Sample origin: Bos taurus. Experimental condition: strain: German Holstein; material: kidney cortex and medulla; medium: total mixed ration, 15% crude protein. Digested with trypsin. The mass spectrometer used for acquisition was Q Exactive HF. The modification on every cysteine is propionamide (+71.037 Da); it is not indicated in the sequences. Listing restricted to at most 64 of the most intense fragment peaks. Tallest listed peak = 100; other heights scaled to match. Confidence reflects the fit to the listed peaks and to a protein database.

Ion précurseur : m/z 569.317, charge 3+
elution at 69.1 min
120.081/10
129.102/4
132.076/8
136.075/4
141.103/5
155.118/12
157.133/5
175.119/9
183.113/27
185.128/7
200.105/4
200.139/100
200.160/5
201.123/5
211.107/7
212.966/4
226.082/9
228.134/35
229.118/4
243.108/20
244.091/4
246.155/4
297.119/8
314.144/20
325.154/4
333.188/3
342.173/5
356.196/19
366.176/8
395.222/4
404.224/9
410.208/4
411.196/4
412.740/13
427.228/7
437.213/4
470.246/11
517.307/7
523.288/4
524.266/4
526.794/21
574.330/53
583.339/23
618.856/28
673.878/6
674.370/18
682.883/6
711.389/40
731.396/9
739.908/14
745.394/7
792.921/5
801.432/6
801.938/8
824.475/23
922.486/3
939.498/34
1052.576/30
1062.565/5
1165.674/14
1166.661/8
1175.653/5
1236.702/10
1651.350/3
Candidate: NLNQALLDLHGLASAR
Estimated confidence: 99%
Molecular formula: C73H124N24O23
Monoisotopic mass: 1704.9271 Da
Matched intensity: 78%
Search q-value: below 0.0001
Measured neutral mass: 1704.929 Da
Assignments:
120.081/10 ?
129.102/4 ?
132.076/8 ?
136.075/4 ?
141.103/5 ?
155.118/12 ?
157.133/5 internal-AL-CO
175.119/9 y1
183.113/27 ?
185.128/7 internal-AL
200.105/4 ?
200.139/100 a2
200.160/5 ?
201.123/5 internal-LD-CO
211.107/7 b2-NH3
212.966/4 ?
226.082/9 ?
228.134/35 b2
229.118/4 internal-LD
243.108/20 internal-NQ
244.091/4 ?
246.155/4 y2
297.119/8 ?
314.144/20 internal-NQA
325.154/4 b3-NH3
333.188/3 y3
342.173/5 b3
356.196/19 y7++
366.176/8 internal-DLH
395.222/4 ?
404.224/9 y4
410.208/4 ?
411.196/4 ?
412.740/13 y8++
427.228/7 internal-LNQA
437.213/4 ?
470.246/11 y9++
517.307/7 y5
523.288/4 ?
524.266/4 ?
526.794/21 y10++
574.330/53 y6
583.339/23 y11++
618.856/28 y12++
673.878/6 y13-H2O++
674.370/18 y13-NH3++
682.883/6 y13++
711.389/40 y7
731.396/9 y14-NH3++
739.908/14 y14++
745.394/7 ?
792.921/5 ?
801.432/6 ?
801.938/8 ?
824.475/23 y8
922.486/3 y9-NH3
939.498/34 y9
1052.576/30 y10
1062.565/5 ?
1165.674/14 y11
1166.661/8 ?
1175.653/5 ?
1236.702/10 y12
1651.350/3 ?